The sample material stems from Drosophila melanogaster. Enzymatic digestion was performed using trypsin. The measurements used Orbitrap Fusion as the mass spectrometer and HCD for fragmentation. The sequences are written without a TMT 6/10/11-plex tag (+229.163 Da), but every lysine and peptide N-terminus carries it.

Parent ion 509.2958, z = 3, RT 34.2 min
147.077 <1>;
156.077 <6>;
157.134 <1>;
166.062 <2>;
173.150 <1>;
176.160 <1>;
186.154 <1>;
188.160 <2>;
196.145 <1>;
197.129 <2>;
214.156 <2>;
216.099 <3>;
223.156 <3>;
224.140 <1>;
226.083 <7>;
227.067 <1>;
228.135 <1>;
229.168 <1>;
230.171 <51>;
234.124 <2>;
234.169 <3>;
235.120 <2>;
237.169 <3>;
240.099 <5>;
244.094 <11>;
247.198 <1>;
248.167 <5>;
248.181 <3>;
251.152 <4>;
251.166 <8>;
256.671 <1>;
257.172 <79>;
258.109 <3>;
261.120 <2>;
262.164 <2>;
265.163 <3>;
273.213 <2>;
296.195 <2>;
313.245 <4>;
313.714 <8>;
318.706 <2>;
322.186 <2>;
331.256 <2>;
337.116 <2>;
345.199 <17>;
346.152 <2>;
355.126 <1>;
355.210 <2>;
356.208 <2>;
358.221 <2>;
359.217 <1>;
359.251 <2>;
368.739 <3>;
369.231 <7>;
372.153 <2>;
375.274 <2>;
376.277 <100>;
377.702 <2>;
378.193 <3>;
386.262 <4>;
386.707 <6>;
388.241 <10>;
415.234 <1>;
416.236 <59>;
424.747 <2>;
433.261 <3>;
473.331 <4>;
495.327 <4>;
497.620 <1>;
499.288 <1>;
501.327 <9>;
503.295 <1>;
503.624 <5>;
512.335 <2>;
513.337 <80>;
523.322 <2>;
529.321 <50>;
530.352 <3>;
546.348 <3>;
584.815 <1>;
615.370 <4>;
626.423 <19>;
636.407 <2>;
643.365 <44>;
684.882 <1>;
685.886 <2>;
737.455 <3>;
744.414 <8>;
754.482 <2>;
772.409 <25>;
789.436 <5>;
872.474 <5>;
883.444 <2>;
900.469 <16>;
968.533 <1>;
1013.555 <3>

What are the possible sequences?
  DAINEQLHK (0.99)

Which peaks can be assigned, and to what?
376.277 = y1, 513.337 = y2, 257.172 = y2++, 416.236 = b2, 230.171 = intact tag, 529.321 = b3, 643.365 = b4, 772.409 = b5, 626.423 = y3, 345.199 = b1, 900.469 = b6, 244.094 = internal-NE, 388.241 = a2, 501.327 = a3, 744.414 = a5, 313.714 = y3++, 226.083 = internal-NE-H2O, 369.231 = y4-NH3++, 503.624 = precursor-NH3+++, 240.099 = internal-EQ-H2O, 872.474 = a6, 615.370 = a4, 251.152 = internal-LH, 495.327 = y2-H2O, 737.455 = y4-NH3, 258.109 = internal-EQ, 1013.555 = b7, 433.261 = y5-H2O++, 216.099 = internal-NE-CO, 223.156 = internal-LH-CO, 359.251 = y1-NH3, 372.153 = internal-NEQ, 754.482 = y4, 883.444 = b6-NH3, 499.288 = y6++, 228.135 = internal-IN, 503.295 = precursor-H2O+++

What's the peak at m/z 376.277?
At m/z 376.277: y1, corresponding to the last residue (K), charge 1+.

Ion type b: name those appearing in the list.
b1, b2, b3, b4, b5, b6 and b7.

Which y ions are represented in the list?
y1, y2, y3, y4 and y6.